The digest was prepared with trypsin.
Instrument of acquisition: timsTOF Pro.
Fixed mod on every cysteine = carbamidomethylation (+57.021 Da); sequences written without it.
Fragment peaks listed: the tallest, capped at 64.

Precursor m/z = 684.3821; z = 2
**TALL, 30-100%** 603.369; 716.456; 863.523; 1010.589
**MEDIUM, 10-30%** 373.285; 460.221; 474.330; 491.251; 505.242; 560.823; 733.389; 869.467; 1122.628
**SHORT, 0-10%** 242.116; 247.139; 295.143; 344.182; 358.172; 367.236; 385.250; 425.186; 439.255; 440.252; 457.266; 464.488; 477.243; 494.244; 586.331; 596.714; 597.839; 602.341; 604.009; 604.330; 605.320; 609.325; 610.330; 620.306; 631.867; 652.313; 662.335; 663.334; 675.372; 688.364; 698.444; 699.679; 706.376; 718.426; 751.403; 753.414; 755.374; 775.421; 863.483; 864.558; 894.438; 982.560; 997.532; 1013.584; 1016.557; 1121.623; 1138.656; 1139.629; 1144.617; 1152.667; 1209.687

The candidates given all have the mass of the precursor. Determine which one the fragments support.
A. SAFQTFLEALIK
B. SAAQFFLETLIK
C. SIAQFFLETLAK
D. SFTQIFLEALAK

(B)
Per candidate, the matched b and y ions number 2 for A, 12 for B, 0 for C and 0 for D.

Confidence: secure, 99%
Assignments: 295.143 = int. FF; 344.182 = int. LET; 358.172 = b4; 373.285 = y3; 457.266 = int. LETL; 474.330 = y4; 477.243 = a5; 491.251 = int. FLET; 494.244 = int. AQFF; 505.242 = b5; 560.823 = y9-18^2+; 603.369 = y5; 631.867 = y11-18^2+; 652.313 = b6; 675.372 = precursor-18^2+; 698.444 = y6-18; 716.456 = y6; 863.523 = y7; 894.438 = b8; 1010.589 = y8; 1121.623 = y9-17; 1138.656 = y9; 1209.687 = y10